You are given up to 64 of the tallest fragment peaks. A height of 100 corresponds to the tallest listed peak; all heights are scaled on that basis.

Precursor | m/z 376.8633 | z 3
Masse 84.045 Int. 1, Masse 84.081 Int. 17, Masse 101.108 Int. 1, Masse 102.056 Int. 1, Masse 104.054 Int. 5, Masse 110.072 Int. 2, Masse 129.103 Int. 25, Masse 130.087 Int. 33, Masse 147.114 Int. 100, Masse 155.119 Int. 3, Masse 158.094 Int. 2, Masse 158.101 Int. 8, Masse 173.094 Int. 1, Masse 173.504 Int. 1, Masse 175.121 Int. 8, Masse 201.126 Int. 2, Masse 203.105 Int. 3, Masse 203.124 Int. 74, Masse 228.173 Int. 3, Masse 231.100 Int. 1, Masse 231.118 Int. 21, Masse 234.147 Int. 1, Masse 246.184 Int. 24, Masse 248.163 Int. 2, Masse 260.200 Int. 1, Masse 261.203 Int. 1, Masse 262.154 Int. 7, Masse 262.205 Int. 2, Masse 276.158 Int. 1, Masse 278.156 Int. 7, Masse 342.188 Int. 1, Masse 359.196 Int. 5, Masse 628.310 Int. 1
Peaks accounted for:
147.11 → y1 +K
234.15 → y2 +S
628.31 → y6
129.10 → y1-H2O
130.09 → y1-NH3
101.11 → a1
84.05 → imm E-H2O
84.08 → imm K-NH3
102.06 → imm E
110.07 → imm H
Candidate peptides:
1) KAEATGEAHSK	90%
Modifications: none
Matched intensity: 50%
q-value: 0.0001
Organism: Saccharomyces cerevisiae
Neutral mass: 1127.568 Da
Residues the ladder does not order: K1-T5, G6-H9

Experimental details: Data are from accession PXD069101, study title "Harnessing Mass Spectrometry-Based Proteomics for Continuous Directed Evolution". This one is from Saccharomyces cerevisiae. Sample conditions: method: nano C18 LC, Orbitrap Fusion DDA, label-free. Digestion of the proteins employed trypsin. Fragmentation technique: HCD.